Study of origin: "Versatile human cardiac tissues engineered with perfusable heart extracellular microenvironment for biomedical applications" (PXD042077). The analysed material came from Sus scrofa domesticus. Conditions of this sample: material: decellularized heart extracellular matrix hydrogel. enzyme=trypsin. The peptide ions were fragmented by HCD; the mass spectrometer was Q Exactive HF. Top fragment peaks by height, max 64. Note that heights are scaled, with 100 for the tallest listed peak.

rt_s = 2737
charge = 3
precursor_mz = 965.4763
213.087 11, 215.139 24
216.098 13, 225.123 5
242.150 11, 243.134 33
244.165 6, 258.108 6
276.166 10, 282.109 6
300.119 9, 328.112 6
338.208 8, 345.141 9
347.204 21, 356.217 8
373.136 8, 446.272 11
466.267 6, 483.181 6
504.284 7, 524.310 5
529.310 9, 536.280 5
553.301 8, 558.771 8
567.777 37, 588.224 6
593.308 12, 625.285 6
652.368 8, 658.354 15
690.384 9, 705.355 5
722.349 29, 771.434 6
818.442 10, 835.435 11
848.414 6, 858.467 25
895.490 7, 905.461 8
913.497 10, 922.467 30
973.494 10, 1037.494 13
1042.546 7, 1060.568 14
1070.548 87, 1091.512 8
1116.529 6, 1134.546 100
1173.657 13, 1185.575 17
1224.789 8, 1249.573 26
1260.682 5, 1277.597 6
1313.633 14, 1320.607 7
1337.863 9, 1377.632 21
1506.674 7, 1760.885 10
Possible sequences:
  ELIQSVKDFLSQEGADPDSIEM[Oxidation]VATR - almost certain, 99%
PTMs: oxidation on M22
Chemical formula: C123H200N32O46S
Monoisotopic mass: 2893.4015 Da
Error: +1.9 ppm
Backbone bonds with an ion: 19 of 25
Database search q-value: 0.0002
Measured neutral mass: 2893.407 Da
Residues the ladder does not order: E1-L2, Q4-D8, T25-R26
Fragment annotation:
276.166 y2
347.204 y3
446.272 y4
593.308 y5
722.349 y6
835.435 y7
922.467 y8
1037.494 y9
1134.546 y10
567.777 y10^2+
1249.573 y11
625.285 y11^2+
1320.607 y12
1377.632 y13
1506.674 y14
243.134 b2
356.217 b3
913.497 b8
1060.568 b9
1173.657 b10
1260.682 b11
1760.885 b16
529.310 y5-CH4SO
658.354 y6-CH4SO
771.434 y7-CH4SO
858.467 y8-CH4SO
973.494 y9-CH4SO
1070.548 y10-CH4SO
1116.529 y10-H2O
558.771 y10-H2O^2+
1185.575 y11-CH4SO
1313.633 y13-CH4SO
225.123 b2-H2O
338.208 b3-H2O
466.267 b4-H2O
553.301 b5-H2O
652.368 b6-H2O
895.490 b8-H2O
215.139 a2
213.087 DP internal
216.098 QS internal
242.150 IQ internal
258.108 QE internal
282.109 PDS-H2O internal
300.119 PDS internal
328.112 DPD internal
345.141 SQE internal
373.136 EGAD internal
504.284 KDFL internal